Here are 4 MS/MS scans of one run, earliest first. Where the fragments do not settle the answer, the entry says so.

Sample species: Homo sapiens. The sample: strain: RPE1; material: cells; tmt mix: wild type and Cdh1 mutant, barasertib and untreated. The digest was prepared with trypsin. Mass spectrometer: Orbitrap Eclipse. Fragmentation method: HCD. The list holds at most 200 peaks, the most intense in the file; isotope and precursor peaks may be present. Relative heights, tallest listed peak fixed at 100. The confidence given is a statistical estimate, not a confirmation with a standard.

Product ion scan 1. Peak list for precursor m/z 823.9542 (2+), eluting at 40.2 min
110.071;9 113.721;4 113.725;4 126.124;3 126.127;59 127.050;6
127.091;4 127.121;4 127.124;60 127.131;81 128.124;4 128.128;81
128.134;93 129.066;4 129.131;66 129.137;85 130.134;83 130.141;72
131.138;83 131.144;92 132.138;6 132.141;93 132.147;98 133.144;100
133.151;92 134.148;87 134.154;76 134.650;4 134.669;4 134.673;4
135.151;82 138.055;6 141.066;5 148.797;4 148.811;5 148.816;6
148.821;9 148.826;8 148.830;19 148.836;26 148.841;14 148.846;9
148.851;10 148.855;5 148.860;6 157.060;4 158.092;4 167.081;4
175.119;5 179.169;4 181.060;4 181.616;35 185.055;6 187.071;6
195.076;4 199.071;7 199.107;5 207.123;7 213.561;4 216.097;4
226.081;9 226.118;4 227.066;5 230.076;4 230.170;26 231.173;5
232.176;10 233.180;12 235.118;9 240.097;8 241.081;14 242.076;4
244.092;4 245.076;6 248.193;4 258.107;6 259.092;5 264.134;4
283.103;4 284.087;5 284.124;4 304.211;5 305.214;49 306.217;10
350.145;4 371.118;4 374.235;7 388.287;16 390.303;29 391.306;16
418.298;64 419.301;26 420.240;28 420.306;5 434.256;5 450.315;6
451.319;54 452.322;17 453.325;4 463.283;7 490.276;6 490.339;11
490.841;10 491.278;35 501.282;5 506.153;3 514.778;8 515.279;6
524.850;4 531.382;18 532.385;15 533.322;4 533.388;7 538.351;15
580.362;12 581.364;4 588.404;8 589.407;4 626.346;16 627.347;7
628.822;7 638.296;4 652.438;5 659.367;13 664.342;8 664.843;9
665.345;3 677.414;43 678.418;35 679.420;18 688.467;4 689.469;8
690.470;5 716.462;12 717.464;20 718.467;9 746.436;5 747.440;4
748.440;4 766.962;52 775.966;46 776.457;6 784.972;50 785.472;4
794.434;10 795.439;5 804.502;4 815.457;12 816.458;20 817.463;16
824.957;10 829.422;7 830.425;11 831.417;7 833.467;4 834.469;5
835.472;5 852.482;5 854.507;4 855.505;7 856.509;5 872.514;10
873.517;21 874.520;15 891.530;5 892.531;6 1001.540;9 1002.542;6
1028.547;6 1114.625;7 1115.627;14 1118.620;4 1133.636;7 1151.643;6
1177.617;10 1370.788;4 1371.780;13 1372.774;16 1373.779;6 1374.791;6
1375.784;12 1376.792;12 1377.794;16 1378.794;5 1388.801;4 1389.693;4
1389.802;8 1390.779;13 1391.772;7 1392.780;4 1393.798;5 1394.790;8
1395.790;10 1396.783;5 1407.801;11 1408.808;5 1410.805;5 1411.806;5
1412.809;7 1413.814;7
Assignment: [TMTpro]-ILGQSS[Phospho]PEK[TMTpro] (good, 90%) or [TMTpro]-ILGQS[Phospho]SPEK[TMTpro] (speculative, 5%)
The peaks do not settle the modification site.
Modified residues: a TMTpro tag on the N-terminus, phosphorylation on S6 and a TMTpro tag on K9
Theoretical neutral mass: 1645.8937 Da
Bonds covered: 7 of 8
Residues the ladder does not order: S5-S6
Annotation, taking the likeliest candidate: 126.124 -> reporter ion, 126.127 -> reporter ion, 127.121 -> reporter ion, 127.124 -> reporter ion, 127.131 -> reporter ion, 128.124 -> reporter ion, 128.128 -> reporter ion, 128.134 -> reporter ion, 129.131 -> reporter ion, 129.137 -> reporter ion, 130.134 -> reporter ion, 130.141 -> reporter ion, 131.138 -> reporter ion, 131.144 -> reporter ion, 132.138 -> reporter ion, 132.141 -> reporter ion, 132.147 -> reporter ion, 133.144 -> reporter ion, 133.151 -> reporter ion, 134.148 -> reporter ion, 134.154 -> reporter ion, 135.151 -> reporter ion, 305.214 -> cleaved tag, 306.217 -> cleaved tag iso1, 390.303 -> a1, 391.306 -> a1 iso1, 418.298 -> b1, 419.301 -> b1 iso1, 420.306 -> b1 iso2, 451.319 -> y1, 452.322 -> y1 iso1, 453.325 -> y1 iso2, 531.382 -> b2, 580.362 -> y2, 581.364 -> y2 iso1, 588.404 -> b3, 589.407 -> b3 iso1, 677.414 -> y3, 678.418 -> y3 iso1, 679.420 -> y3 iso2, 688.467 -> a4, 716.462 -> b4, 746.436 -> y4-H3PO4, 747.440 -> y4-H3PO4 iso1, 833.467 -> y5-H3PO4, 872.514 -> b6-H3PO4

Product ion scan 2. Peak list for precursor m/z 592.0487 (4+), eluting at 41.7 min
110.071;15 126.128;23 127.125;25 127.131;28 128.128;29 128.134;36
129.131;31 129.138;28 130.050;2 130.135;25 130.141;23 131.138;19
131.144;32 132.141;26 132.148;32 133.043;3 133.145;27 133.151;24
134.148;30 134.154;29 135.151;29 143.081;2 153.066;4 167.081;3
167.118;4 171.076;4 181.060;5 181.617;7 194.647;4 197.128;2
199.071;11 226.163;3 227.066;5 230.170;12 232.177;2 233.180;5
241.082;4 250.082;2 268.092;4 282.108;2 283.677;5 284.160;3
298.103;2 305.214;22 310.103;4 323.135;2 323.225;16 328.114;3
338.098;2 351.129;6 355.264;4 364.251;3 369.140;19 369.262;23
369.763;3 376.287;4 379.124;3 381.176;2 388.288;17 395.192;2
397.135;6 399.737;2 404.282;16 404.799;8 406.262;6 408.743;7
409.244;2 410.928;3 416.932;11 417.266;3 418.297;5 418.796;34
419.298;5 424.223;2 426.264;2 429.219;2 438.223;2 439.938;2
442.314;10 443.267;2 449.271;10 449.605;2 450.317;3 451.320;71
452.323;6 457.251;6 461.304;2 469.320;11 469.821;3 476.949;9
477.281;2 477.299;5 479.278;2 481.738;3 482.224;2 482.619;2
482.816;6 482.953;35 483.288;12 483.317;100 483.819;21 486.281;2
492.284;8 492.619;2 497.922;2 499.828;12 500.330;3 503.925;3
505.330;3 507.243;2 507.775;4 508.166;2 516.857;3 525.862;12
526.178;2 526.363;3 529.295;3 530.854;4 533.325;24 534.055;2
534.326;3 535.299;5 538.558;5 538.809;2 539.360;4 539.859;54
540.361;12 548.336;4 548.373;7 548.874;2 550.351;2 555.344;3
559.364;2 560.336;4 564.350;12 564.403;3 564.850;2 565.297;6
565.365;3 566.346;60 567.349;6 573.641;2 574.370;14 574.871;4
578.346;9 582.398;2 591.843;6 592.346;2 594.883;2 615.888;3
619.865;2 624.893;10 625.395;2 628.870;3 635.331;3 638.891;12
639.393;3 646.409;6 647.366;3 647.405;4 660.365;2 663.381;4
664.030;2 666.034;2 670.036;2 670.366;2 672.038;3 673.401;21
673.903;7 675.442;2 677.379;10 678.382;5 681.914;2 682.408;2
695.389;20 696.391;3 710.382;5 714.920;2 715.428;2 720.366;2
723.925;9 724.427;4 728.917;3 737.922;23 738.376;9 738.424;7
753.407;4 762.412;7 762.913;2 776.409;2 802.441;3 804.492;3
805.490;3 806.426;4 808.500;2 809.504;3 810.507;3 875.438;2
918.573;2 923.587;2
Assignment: [TMTpro]-K[TMTpro]VELS[Phospho]ES[Phospho]EEDK[TMTpro] (firm, 99%)
Modified residues: a TMTpro tag on the N-terminus, a TMTpro tag on K1, phosphorylation on S5, phosphorylation on S7 and a TMTpro tag on K11
Theoretical neutral mass: 2364.1684 Da
Bonds covered: 7 of 10
Residues the ladder does not order: S5-E8
Annotation: 126.128 -> reporter ion, 127.125 -> reporter ion, 127.131 -> reporter ion, 128.128 -> reporter ion, 128.134 -> reporter ion, 129.131 -> reporter ion, 129.138 -> reporter ion, 130.135 -> reporter ion, 130.141 -> reporter ion, 131.138 -> reporter ion, 131.144 -> reporter ion, 132.141 -> reporter ion, 132.148 -> reporter ion, 133.145 -> reporter ion, 133.151 -> reporter ion, 134.148 -> reporter ion, 134.154 -> reporter ion, 135.151 -> reporter ion, 226.163 -> y1^2+, 283.677 -> y2^2+, 305.214 -> cleaved tag, 369.262 -> b1^2+, 369.763 -> b1^2+ iso1, 418.796 -> b2^2+, 419.298 -> b2^2+ iso1, 451.320 -> y1, 452.323 -> y1 iso1, 483.317 -> b3^2+, 483.819 -> b3^2+ iso1, 530.854 -> b4-H2O^2+, 539.859 -> b4^2+, 540.361 -> b4^2+ iso1, 548.336 -> y2-H2O, 566.346 -> y2, 567.349 -> y2 iso1, 574.370 -> b5-H3PO4^2+, 574.871 -> b5-H3PO4^2+ iso1, 638.891 -> b6-H3PO4^2+, 639.393 -> b6-H3PO4^2+ iso1, 677.379 -> y3-H2O, 678.382 -> y3-H2O iso1, 695.389 -> y3, 696.391 -> y3 iso1, 806.426 -> y4-H2O

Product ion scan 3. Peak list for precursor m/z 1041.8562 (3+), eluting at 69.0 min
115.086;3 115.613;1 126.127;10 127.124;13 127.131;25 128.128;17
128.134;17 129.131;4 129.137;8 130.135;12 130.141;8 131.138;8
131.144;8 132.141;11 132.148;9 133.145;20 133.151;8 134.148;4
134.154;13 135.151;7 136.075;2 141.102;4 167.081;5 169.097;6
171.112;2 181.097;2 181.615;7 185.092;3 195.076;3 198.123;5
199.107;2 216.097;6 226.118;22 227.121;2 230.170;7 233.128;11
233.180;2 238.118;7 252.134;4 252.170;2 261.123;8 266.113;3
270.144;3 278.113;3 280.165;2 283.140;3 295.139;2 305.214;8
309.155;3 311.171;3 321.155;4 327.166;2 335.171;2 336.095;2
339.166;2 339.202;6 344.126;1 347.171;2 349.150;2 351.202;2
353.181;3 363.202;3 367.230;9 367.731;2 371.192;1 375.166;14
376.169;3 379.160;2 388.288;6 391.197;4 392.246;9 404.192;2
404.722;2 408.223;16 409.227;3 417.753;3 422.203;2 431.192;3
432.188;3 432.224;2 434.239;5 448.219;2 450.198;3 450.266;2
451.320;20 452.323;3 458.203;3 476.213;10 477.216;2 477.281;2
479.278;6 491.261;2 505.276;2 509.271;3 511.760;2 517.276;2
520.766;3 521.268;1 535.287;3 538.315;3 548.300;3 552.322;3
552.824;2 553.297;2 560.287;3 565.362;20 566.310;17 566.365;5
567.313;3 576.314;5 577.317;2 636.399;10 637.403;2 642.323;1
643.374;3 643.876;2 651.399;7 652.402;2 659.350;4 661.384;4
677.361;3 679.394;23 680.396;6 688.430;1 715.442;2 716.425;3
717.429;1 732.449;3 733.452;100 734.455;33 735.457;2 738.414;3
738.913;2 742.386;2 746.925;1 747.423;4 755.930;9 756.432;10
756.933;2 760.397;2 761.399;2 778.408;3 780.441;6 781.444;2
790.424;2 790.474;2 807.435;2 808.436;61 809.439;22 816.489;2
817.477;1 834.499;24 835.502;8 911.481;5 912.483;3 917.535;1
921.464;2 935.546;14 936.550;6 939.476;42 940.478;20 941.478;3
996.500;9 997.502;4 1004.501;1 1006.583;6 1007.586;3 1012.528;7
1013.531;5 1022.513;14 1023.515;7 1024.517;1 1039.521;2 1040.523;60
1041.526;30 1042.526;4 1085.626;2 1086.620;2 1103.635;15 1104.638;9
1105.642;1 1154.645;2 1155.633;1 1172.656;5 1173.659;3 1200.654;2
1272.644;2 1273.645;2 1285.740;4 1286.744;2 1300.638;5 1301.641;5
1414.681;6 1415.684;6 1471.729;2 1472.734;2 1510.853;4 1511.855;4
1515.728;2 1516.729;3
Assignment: [TMTpro]-SSSLEMTPYNTPQLS[Phospho]PATTPANK[TMTpro] (firm, 99%)
Modified residues: a TMTpro tag on the N-terminus, phosphorylation on S15 and a TMTpro tag on K23
Theoretical neutral mass: 3122.5492 Da
Bonds covered: 17 of 22
Residues the ladder does not order: T7-Y9, P12-S15
Annotation: 126.127 -> reporter ion, 127.124 -> reporter ion, 127.131 -> reporter ion, 128.128 -> reporter ion, 128.134 -> reporter ion, 129.131 -> reporter ion, 129.137 -> reporter ion, 130.135 -> reporter ion, 130.141 -> reporter ion, 131.138 -> reporter ion, 131.144 -> reporter ion, 132.141 -> reporter ion, 132.148 -> reporter ion, 133.145 -> reporter ion, 133.151 -> reporter ion, 134.148 -> reporter ion, 134.154 -> reporter ion, 135.151 -> reporter ion, 136.075 -> imm. Y, 141.102 -> PA-CO internal, 169.097 -> PA internal, 171.112 -> TP-CO internal, 181.097 -> TP-H2O internal, 198.123 -> PQ-CO internal, 199.107 -> TP internal, 216.097 -> NT internal, 226.118 -> PQ internal, 227.121 -> PQ internal iso1, 233.128 -> PY-CO internal, 252.134 -> PAT-H2O internal, 261.123 -> PY internal, 270.144 -> PAT internal, 278.113 -> YN internal, 283.140 -> PAN internal, 305.214 -> cleaved tag, 309.155 -> TPQ-H2O internal, 327.166 -> TPQ internal, 336.095 -> S[Phospho]PA internal, 339.202 -> PQL internal, 367.230 -> y4^2+, 367.731 -> y4^2+ iso1, 371.192 -> PATT internal, 375.166 -> PYN internal, 376.169 -> PYN internal iso1, 379.160 -> YNT internal, 392.246 -> b1, 417.753 -> y5^2+, 451.320 -> y1, 452.323 -> y1 iso1, 476.213 -> TPYN internal, 477.216 -> TPYN internal iso1, 479.278 -> b2, 538.315 -> a3, 548.300 -> b3-H2O, 552.322 -> y8^2+, 552.824 -> y8^2+ iso1, 565.362 -> y2, 566.310 -> b3, 566.365 -> y2 iso1, 567.313 -> b3 iso1, 636.399 -> y3, 637.403 -> y3 iso1, 643.374 -> y10-H3PO4^2+, 643.876 -> y10-H3PO4^2+ iso1, 651.399 -> a4, 652.402 -> a4 iso1, 661.384 -> b4-H2O, 679.394 -> b4, 680.396 -> b4 iso1, 715.442 -> y4-H2O, 716.425 -> y4-NH3, 717.429 -> y4-NH3 iso1, 733.452 -> y4, 734.455 -> y4 iso1, 735.457 -> y4 iso2, 755.930 -> y12-H3PO4^2+, 756.432 -> y12-H3PO4^2+ iso1, 756.933 -> y12-H3PO4^2+ iso2, 780.441 -> a5, 781.444 -> a5 iso1, 790.424 -> b5-H2O, 808.436 -> b5, 809.439 -> b5 iso1, 816.489 -> y5-H2O, 817.477 -> y5-NH3, 834.499 -> y5, 835.502 -> y5 iso1, 911.481 -> a6, 912.483 -> a6 iso1, 917.535 -> y6-H2O, 921.464 -> b6-H2O, 935.546 -> y6, 936.550 -> y6 iso1, 939.476 -> b6, 940.478 -> b6 iso1, 941.478 -> b6 iso2, 1006.583 -> y7, 1007.586 -> y7 iso1, 1022.513 -> b7-H2O, 1023.515 -> b7-H2O iso1, 1024.517 -> b7-H2O iso2, 1085.626 -> y8-H2O, 1086.620 -> y8-H2O iso1, 1103.635 -> y8, 1104.638 -> y8 iso1, 1105.642 -> y8 iso2, 1172.656 -> y9-H3PO4, 1173.659 -> y9-H3PO4 iso1, 1272.644 -> a9, 1273.645 -> a9 iso1, 1285.740 -> y10-H3PO4, 1286.744 -> y10-H3PO4 iso1, 1300.638 -> b9, 1301.641 -> b9 iso1, 1414.681 -> b10, 1415.684 -> b10 iso1, 1510.853 -> y12-H3PO4, 1511.855 -> y12-H3PO4 iso1, 1515.728 -> b11, 1516.729 -> b11 iso1

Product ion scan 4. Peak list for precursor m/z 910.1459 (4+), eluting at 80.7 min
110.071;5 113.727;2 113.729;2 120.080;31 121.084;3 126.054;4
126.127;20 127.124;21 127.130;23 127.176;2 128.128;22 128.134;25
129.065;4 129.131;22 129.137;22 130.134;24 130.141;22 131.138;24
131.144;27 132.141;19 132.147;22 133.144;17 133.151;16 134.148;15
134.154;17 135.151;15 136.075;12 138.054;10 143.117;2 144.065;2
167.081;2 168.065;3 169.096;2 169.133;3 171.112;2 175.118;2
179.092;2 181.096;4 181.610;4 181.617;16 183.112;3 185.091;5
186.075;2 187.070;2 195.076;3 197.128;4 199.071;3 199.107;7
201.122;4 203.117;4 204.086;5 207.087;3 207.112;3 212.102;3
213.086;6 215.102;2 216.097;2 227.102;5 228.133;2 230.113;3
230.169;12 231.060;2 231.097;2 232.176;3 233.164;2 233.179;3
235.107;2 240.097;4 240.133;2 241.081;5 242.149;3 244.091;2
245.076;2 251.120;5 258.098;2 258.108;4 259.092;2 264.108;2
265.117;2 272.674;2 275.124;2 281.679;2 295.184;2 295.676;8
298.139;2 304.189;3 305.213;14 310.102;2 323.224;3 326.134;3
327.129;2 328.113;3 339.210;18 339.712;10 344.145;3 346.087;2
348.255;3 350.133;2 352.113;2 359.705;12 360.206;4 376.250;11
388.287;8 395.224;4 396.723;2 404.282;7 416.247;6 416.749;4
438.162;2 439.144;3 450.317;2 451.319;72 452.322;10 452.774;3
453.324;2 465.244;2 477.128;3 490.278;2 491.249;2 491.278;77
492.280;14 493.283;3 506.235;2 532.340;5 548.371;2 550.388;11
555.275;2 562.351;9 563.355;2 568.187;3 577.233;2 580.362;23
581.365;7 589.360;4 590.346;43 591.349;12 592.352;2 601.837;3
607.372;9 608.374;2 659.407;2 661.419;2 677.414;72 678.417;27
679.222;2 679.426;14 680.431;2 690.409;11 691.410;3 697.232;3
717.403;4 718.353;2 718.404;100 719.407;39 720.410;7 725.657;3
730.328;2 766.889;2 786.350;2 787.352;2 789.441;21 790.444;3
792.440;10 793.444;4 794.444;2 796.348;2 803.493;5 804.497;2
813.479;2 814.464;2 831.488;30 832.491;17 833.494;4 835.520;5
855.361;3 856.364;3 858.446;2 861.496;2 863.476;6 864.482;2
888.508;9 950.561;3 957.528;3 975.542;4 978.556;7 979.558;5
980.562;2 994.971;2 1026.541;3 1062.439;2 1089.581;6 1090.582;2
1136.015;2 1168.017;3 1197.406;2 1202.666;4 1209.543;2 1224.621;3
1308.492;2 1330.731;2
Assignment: [TMTpro]-ADVQLFMDDDSYS[Phospho]HHS[Phospho]GLEYADPEK[TMTpro] (speculative, 25%) or [TMTpro]-ADVQLFMDDDS[Phospho]YS[Phospho]HHSGLEYADPEK[TMTpro] (speculative, 20%) or [TMTpro]-ADVQLFMDDDS[Phospho]YSHHS[Phospho]GLEYADPEK[TMTpro] (speculative, 20%) or [TMTpro]-ADVQLFMDDDSY[Phospho]SHHS[Phospho]GLEYADPEK[TMTpro] (speculative, 10%)
The peaks do not settle the modification site.
Annotation, taking the likeliest candidate: 110.071 -> imm. H, 120.080 -> imm. F, 121.084 -> imm. F iso1, 126.127 -> reporter ion, 127.124 -> reporter ion, 127.130 -> reporter ion, 128.128 -> reporter ion, 128.134 -> reporter ion, 129.131 -> reporter ion, 129.137 -> reporter ion, 130.134 -> reporter ion, 130.141 -> reporter ion, 131.138 -> reporter ion, 131.144 -> reporter ion, 132.141 -> reporter ion, 132.147 -> reporter ion, 133.144 -> reporter ion, 133.151 -> reporter ion, 134.148 -> reporter ion, 134.154 -> reporter ion, 135.151 -> reporter ion, 136.075 -> imm. Y, 143.117 -> GL-CO internal, 171.112 -> GL internal, 185.091 -> DP-CO internal, 187.070 -> AD internal, 199.107 -> PE-CO internal, 207.112 -> YA-CO internal, 213.086 -> DP internal, 215.102 -> DV internal, 227.102 -> PE internal, 228.133 -> VQ internal, 231.060 -> DD internal, 235.107 -> YA internal, 242.149 -> QL internal, 275.124 -> HH internal, 281.679 -> y2-H2O^2+, 305.213 -> cleaved tag, 339.210 -> y3^2+, 339.712 -> y3^2+ iso1, 346.087 -> DDD internal, 348.255 -> a1, 350.133 -> YAD internal, 376.250 -> b1, 396.723 -> y4^2+, 451.319 -> y1, 452.322 -> y1 iso1, 453.324 -> y1 iso2, 477.128 -> MDDD internal, 491.278 -> b2, 492.280 -> b2 iso1, 493.283 -> b2 iso2, 562.351 -> a3, 563.355 -> a3 iso1, 580.362 -> y2, 581.365 -> y2 iso1, 590.346 -> b3, 591.349 -> b3 iso1, 592.352 -> b3 iso2, 659.407 -> y3-H2O, 677.414 -> y3, 678.417 -> y3 iso1, 679.426 -> y3 iso2, 680.431 -> y3 iso3, 690.409 -> a4, 691.410 -> a4 iso1, 718.404 -> b4, 719.407 -> b4 iso1, 720.410 -> b4 iso2, 792.440 -> y4, 793.444 -> y4 iso1, 794.444 -> y4 iso2, 803.493 -> a5, 804.497 -> a5 iso1, 813.479 -> b5-H2O, 814.464 -> b5-NH3, 831.488 -> b5, 832.491 -> b5 iso1, 833.494 -> b5 iso2, 863.476 -> y5, 864.482 -> y5 iso1, 950.561 -> a6, 978.556 -> b6, 979.558 -> b6 iso1, 980.562 -> b6 iso2, 1026.541 -> y6, 1224.621 -> b8